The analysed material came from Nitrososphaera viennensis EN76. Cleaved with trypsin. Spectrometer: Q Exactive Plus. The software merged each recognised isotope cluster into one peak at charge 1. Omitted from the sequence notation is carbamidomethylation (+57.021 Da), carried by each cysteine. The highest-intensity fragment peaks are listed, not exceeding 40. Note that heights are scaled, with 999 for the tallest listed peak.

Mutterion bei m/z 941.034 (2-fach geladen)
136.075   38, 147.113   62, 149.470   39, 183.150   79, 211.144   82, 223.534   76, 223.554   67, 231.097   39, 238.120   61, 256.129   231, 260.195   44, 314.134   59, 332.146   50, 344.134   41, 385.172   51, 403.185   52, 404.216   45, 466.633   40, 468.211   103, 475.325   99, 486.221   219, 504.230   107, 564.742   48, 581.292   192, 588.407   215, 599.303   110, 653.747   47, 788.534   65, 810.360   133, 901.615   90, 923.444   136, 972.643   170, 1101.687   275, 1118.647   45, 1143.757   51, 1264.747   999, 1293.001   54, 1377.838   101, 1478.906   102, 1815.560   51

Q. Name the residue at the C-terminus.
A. Lysine (K)

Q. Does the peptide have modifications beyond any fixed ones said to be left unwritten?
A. No, nothing to report.

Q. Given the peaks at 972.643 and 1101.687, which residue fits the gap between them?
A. A gap of 129.044 fits glutamate (E), residue mass 129.043.

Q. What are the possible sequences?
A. ATTETIYEALTVISKIK (high, 99%)

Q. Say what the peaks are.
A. {"1264.747": "y11", "1101.687": "y10", "256.129": "b3-H2O", "486.221": "b5-H2O", "588.407": "y5", "972.643": "y9", "599.303": "b6-H2O", "504.230": "b5", "1478.906": "y13", "1377.838": "y12", "475.325": "y4", "901.615": "y8", "788.534": "y7", "147.113": "y1", "314.134": "TTE-H2O internal", "403.185": "b4", "385.172": "b4-H2O", "332.146": "TTE internal", "260.195": "y2", "231.097": "TE internal", "136.075": "immonium Y"}

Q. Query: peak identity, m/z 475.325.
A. At m/z 475.325 the ion is y4, which denotes the last 4 residues (SKIK), charge 1+.

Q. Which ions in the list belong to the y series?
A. y1, y2, y4, y5, y7, y8, y9, y10, y11, y12 and y13.